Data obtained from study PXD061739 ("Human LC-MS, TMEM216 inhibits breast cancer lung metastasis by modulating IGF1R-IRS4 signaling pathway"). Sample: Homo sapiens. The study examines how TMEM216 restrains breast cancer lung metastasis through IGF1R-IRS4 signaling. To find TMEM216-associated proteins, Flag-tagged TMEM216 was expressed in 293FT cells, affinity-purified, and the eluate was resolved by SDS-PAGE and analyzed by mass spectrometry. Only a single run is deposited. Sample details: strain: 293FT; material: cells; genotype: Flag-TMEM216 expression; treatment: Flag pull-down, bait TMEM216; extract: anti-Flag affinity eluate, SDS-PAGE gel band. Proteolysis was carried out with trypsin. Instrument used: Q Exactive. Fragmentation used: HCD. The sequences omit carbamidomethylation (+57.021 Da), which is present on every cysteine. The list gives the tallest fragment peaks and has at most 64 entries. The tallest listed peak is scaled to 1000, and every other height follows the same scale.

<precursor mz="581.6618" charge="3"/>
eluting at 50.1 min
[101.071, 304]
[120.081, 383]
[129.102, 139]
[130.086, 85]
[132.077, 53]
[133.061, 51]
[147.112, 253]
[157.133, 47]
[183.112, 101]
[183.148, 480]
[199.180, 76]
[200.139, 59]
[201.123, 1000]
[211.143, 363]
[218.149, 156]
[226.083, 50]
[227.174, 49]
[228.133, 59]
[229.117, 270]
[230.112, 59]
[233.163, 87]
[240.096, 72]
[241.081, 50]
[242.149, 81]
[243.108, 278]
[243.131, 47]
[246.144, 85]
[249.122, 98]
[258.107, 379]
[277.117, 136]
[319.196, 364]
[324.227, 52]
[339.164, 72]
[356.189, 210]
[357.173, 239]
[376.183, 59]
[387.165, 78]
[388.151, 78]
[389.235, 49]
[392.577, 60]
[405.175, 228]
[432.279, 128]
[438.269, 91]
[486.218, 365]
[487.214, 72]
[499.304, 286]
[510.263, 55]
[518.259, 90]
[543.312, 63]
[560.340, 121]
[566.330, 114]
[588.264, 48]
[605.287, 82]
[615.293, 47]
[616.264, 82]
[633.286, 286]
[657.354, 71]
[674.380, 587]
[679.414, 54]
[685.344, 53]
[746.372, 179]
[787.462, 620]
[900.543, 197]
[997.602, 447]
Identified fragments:
- 147.112: y1
- 218.149: y2
- 319.196: y3
- 432.279: y4
- 560.340: y5
- 674.380: y6
- 787.462: y7
- 900.543: y8
- 997.602: y9
- 499.304: y9^2
- 229.117: b2
- 357.173: b3
- 486.218: b4
- 633.286: b5
- 746.372: b6
- 129.102: y1-H2O
- 130.086: y1-NH3
- 200.139: y2-H2O
- 543.312: y5-NH3
- 657.354: y6-NH3
- 339.164: b3-H2O
- 616.264: b5-NH3
- 201.123: a2
- 605.287: a5
- 183.148: internal IP-CO
- 199.180: internal LI-CO
- 211.143: internal IP
- 227.174: internal LI
- 228.133: internal IN
- 230.112: internal QE-CO
- 240.096: internal QE-H2O
- 242.149: internal LQ
- 243.108: internal NQ
- 249.122: internal EF-CO
- 258.107: internal QE
- 277.117: internal EF
- 324.227: internal IPL
- 356.189: internal INQ
- 387.165: internal QEF-H2O
- 405.175: internal QEF
- 438.269: internal PLIN
- 518.259: internal LQEF
- 566.330: internal PLINQ
- 679.414: internal PLINQI
- 101.071: immonium Q
- 120.081: immonium F
Peptide: DLQEFIPLINQITAK (0.99)
Modified residues: none | Molecular formula: C80H131N19O24 | Precursor mass error: +1.2 ppm | Explained intensity: 90% | Bond coverage: 13 of 14 | Organism: Homo sapiens | Neutral mass: 1741.964 Da